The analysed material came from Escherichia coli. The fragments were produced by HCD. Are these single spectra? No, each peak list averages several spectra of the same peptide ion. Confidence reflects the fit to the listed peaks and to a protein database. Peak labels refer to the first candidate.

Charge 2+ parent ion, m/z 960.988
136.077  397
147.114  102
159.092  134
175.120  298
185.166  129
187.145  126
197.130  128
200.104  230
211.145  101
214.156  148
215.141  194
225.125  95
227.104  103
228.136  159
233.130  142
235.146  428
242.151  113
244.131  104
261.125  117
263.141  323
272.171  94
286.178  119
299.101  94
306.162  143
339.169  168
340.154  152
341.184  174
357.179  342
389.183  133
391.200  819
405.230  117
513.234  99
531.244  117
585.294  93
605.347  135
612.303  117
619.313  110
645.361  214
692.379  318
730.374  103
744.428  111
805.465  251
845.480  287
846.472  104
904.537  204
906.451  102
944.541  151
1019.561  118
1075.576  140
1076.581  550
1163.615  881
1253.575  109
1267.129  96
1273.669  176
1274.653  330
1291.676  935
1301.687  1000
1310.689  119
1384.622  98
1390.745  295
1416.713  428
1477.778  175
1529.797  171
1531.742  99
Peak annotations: y1 175.120; a2 187.145; b2-H2O 197.130; b2 215.141; VQ internal 228.136; y2 306.162; y3 405.230; b5-H2O 513.234; b5 531.244; y5 605.347; b6-H2O 612.303; y6 692.379; y7 805.465; y8 904.537; y9 1019.561; y10 1076.581; y11 1163.615; y12-H2O 1273.669; y12-NH3 1274.653; y12 1291.676; y13 1390.745; y14 1477.778
Proposed peptide: LTDNSVQSGDVLSSLVMR
Estimated probability: 99%
Competing matches: n/a
Explained intensity: 41%
Bonds covered: 14 of 17
Source protein: Uncharacterized fimbrial-like protein YehD (yehD, P33343)
Residues: 159-176
Order not shown by the fragments: L1-T2, D3-N4, S14-L15